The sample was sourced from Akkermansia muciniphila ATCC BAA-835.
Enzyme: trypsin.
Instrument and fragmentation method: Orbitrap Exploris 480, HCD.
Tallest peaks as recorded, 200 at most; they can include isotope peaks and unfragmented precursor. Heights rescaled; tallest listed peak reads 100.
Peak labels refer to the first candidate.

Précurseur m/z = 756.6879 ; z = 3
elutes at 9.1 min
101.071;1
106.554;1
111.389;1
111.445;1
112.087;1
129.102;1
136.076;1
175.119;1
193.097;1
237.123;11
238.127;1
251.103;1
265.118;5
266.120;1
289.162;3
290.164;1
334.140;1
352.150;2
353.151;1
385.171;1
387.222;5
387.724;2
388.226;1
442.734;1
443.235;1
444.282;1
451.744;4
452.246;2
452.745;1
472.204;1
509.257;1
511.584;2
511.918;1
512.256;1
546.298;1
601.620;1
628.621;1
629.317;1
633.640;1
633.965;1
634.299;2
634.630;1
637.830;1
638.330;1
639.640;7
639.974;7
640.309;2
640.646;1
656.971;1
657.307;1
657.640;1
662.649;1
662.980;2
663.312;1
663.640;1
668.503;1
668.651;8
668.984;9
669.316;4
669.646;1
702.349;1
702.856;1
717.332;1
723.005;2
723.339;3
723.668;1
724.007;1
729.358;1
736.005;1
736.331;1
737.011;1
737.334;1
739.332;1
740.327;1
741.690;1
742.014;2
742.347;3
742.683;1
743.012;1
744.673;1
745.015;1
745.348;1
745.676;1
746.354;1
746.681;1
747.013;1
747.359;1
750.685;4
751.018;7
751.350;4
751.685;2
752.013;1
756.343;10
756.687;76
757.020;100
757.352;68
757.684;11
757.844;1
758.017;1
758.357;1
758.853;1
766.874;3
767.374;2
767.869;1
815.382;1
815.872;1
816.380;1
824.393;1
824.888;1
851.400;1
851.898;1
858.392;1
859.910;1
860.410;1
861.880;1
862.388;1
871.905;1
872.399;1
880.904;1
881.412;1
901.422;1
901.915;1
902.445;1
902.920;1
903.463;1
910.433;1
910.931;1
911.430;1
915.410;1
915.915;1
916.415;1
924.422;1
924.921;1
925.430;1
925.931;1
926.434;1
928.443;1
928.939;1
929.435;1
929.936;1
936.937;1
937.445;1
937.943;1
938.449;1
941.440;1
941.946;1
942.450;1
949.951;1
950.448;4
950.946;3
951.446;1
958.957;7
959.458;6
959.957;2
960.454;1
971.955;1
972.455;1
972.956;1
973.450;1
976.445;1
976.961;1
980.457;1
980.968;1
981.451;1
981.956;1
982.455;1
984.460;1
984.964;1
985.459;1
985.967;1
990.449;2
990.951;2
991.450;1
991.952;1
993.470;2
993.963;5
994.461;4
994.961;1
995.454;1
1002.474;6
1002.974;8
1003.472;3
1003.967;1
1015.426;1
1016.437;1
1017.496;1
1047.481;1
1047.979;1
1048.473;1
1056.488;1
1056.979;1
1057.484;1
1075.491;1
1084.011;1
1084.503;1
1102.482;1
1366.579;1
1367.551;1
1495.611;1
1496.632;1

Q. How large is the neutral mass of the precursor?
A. 2267.042 Da, the result of (m/z minus 1.00728) times 3.

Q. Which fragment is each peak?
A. 175.119: y1; 289.162: y2; 546.298: y4; 387.222: y6(2+); 451.744: y7(2+); 1017.496: y8; 509.257: y8(2+); 637.830: y10(2+); 702.349: y11(2+); 766.874: y12(2+); 824.393: y13(2+); 859.910: y14(2+); 910.433: y15(2+); 958.957: y16(2+); 639.640: y16(3+); 1002.474: y17(2+); 668.651: y17(3+); 1084.011: y18(2+); 723.005: y18(3+); 265.118: b2; 352.150: b3; 1366.579: b12; 1495.611: b13; 861.880: b15(2+); 990.449: b17(2+); 1047.481: b18(2+); 442.734: y7-H2O(2+); 629.317: y10-NH3(2+); 815.382: y13-H2O(2+); 815.872: y13-NH3(2+); 851.400: y14-NH3(2+); 901.422: y15-H2O(2+); 901.915: y15-NH3(2+); 949.951: y16-H2O(2+); 950.448: y16-NH3(2+); 993.470: y17-H2O(2+); 993.963: y17-NH3(2+); 1075.491: y18-NH3(2+); 334.140: b3-H2O; 981.451: b17-H2O(2+); 237.123: a2; 750.685: precursor-H2O(3+); 756.687: precursor(3+); 251.103: internal YS; 385.171: internal PTAD; 112.087: imm(R-NH3); 136.076: imm(Y); 238.127: a2 M+1; 266.120: b2 M+1; 290.164: y2 M+1; 353.151: b3 M+1; 387.724: y6(2+) M+1; 388.226: y6(2+) M+2; 443.235: y7-H2O(2+) M+1; 452.246: y7(2+) M+1; 452.745: y7(2+) M+2; 638.330: y10(2+) M+1; 639.974: y16(3+) M+1; 640.309: y16(3+) M+2; 640.646: y16(3+) M+3; 668.984: y17(3+) M+1; 669.316: y17(3+) M+2; 669.646: y17(3+) M+3; 702.856: y11(2+) M+1; 723.339: y18(3+) M+1; 723.668: y18(3+) M+2; 724.007: y18(3+) M+3; 751.018: precursor-H2O(3+) M+1; 751.350: precursor-H2O(3+) M+2; 751.685: precursor-H2O(3+) M+3; 757.020: precursor(3+) M+1; 757.352: precursor(3+) M+2; 757.684: precursor(3+) M+3; 767.374: y12(2+) M+1; 816.380: y13-NH3(2+) M+1; 824.888: y13(2+) M+1; 851.898: y14-NH3(2+) M+1; 860.410: y14(2+) M+1; 862.388: b15(2+) M+1; 910.931: y15(2+) M+1; 911.430: y15(2+) M+2; 950.946: y16-NH3(2+) M+1; 951.446: y16-NH3(2+) M+2; 959.458: y16(2+) M+1; 959.957: y16(2+) M+2; 960.454: y16(2+) M+3; 981.956: b17-H2O(2+) M+1; 982.455: b17-H2O(2+) M+2; 990.951: b17(2+) M+1; 991.450: b17(2+) M+2; 991.952: b17(2+) M+3; 994.461: y17-NH3(2+) M+1; 994.961: y17-NH3(2+) M+2; 995.454: y17-NH3(2+) M+3; 1002.974: y17(2+) M+1; 1003.472: y17(2+) M+2; 1003.967: y17(2+) M+3; 1047.979: b18(2+) M+1; 1048.473: b18(2+) M+2

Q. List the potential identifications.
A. TYSPTADEETRDEARKENR (confidence 99%)